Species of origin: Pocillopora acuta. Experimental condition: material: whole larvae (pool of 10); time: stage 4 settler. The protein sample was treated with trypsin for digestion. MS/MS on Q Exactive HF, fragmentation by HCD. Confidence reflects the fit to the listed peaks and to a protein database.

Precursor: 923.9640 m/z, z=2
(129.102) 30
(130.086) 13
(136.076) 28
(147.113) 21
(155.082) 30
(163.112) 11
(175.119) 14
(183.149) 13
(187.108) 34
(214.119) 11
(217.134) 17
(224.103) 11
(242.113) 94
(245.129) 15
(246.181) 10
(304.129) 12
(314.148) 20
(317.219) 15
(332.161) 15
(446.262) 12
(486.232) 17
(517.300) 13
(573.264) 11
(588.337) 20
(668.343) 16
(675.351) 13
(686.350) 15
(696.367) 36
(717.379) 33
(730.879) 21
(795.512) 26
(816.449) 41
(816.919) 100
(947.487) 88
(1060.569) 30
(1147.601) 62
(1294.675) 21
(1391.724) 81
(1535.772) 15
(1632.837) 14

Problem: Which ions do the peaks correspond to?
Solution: 816.92 is y16(2+) | 242.11 is internal PGS | 947.49 is y9 | 1391.72 is y13 | 1147.60 is y11 | 816.45 is y8 | 696.37 is y13(2+) | 187.11 is a2 | 717.38 is y7 | 1060.57 is y10 | 129.10 is y1-H2O | 155.08 is internal PG | 147.11 is y1 | 730.88 is y14-H2O(2+) | 1294.68 is y12 | 588.34 is y6 | 314.15 is internal SPF-H2O | 217.13 is internal PF-CO | 486.23 is internal PGSPF | 332.16 is internal SPF | 1535.77 is y15 | 317.22 is y3 | 245.13 is internal PF | 1632.84 is y16 | 675.35 is internal PFSIMV | 517.30 is y5 | 130.09 is y1-NH3 | 446.26 is y4 | 573.26 is internal PGSPFS | 224.10 is internal PGS-H2O | 246.18 is y2

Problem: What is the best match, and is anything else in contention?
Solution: DVPGSPFSIMVEAAEAVK
Match confidence: confident

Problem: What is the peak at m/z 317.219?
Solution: m/z 317.219: y3, the last 3 residues (AVK), charge 1+.

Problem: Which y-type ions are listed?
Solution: y1, y2, y3, y4, y5, y6, y7, y8, y9, y10, y11, y12, y13, y15 and y16.